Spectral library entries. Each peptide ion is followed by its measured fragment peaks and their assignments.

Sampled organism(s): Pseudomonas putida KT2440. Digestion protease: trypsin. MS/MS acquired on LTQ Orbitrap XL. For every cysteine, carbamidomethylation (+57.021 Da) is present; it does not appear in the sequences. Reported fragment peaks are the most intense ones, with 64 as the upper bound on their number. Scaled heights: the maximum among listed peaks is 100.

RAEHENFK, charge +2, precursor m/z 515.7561
<peaks>
[84.081, 29] immonium K-NH3,
[110.072, 11] immonium H,
[120.081, 14] immonium F,
[129.102, 73] y1-H2O,
[130.087, 25] y1-NH3,
[147.112, 67] y1,
[294.181, 29] y2,
[369.170, 100] b6++,
[408.229, 7],
[428.709, 20],
[442.705, 12] b7++,
[472.275, 20],
[494.246, 9] b4,
[506.752, 12] precursor-H2O++,
[507.246, 45] precursor-NH3++,
[623.289, 19] b5,
[737.331, 23] b6,
[884.382, 4]
</peaks>
Reliability: 0.99